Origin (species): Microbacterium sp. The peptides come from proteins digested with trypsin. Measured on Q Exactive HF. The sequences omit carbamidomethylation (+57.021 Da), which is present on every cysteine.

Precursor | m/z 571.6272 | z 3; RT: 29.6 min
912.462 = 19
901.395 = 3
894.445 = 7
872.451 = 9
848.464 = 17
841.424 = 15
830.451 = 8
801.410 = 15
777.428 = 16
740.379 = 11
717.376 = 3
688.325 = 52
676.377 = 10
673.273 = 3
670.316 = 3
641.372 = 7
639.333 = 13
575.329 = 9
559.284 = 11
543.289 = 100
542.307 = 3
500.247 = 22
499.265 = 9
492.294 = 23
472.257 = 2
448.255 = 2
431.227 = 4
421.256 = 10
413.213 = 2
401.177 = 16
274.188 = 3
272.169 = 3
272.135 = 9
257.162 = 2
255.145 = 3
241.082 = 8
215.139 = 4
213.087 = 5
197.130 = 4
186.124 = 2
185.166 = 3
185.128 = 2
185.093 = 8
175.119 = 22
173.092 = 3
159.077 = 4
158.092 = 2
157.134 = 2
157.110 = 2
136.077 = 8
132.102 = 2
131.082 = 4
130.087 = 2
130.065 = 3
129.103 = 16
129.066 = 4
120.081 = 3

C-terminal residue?
Arginine, symbol R.

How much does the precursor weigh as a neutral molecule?
A neutral mass of 1711.860 Da follows from (m/z − 1.00728) × 3.

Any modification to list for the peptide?
Yes, the peptide is modified: oxidation on M12.

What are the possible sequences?
1. KGSGTQEIATTM(ox)AFVR: very high

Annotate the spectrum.
  120.081 imm. F
  131.082 GT-CO internal
  157.110 y1-H2O
  157.134 IA-CO internal
  158.092 y1-NH3
  159.077 GT internal
  173.092 AT internal
  175.119 y1
  185.128 IA internal
  186.124 b2
  255.145 b3-H2O
  257.162 y2-NH3
  274.188 y2
  413.213 b5-H2O
  421.256 y3
  431.227 b5
  492.294 y4
  559.284 b6
  575.329 y5-CH4SO
  639.333 y5
  670.316 b7-H2O
  676.377 y6-CH4SO
  688.325 b7
  740.379 y6
  777.428 y7-CH4SO
  801.410 b8
  841.424 y7
  848.464 y8-CH4SO
  872.451 b9
  894.445 y8-H2O
  912.462 y8